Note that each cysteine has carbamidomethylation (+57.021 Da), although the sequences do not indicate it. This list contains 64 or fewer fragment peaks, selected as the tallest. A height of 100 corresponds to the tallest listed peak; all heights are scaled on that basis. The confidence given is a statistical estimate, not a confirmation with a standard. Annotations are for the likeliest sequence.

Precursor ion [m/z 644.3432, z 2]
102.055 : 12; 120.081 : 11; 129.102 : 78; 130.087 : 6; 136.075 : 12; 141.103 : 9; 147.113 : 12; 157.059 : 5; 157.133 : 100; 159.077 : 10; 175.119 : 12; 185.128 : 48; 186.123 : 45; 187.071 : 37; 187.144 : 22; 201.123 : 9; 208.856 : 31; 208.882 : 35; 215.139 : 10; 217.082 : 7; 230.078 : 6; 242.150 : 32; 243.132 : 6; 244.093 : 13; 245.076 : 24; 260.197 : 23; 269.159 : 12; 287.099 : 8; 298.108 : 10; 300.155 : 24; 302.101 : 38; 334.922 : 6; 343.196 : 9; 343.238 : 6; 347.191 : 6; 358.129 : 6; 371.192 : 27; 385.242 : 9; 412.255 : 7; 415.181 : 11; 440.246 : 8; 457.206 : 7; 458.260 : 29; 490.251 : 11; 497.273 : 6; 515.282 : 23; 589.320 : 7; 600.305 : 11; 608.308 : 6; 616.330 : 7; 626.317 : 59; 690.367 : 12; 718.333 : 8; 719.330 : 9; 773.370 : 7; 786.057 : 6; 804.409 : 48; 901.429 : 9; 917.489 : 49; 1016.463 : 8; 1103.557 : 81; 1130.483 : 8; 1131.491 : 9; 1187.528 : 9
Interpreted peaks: y1 +K 147.11, y2 +L 260.20, y4 +DD 490.25, y5 +V 589.32, y6 +T 690.37, y7 +N 804.41, y8 +I 917.49, y10 +GE 1103.56, b2 +AL 185.13, b3 +G 242.15, b4 +E 371.19, y1-H2O 129.10, y1-NH3 130.09, y11-NH3++ 600.31, a2 157.13, a4 343.20, internal LGE 300.16, Imm-E 102.06
Shortlist:
1) ALGEINTVDDLK 99%
Mods: none
Elemental formula: C55H94N14O21
Theoretical neutral mass: 1286.6718 Da
Matched intensity: 48%
Cleavages seen: 9 of 11
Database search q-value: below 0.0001
Source protein: Phenylalanine--tRNA ligase alpha subunit (pheS, A0A3S6QTE7)
Observed mass: 1286.672 Da

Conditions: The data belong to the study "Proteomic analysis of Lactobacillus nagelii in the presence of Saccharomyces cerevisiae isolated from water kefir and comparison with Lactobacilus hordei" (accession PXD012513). Enzyme used for proteolysis: trypsin. Spectra were acquired by HCD fragmentation; the instrument was Q Exactive HF.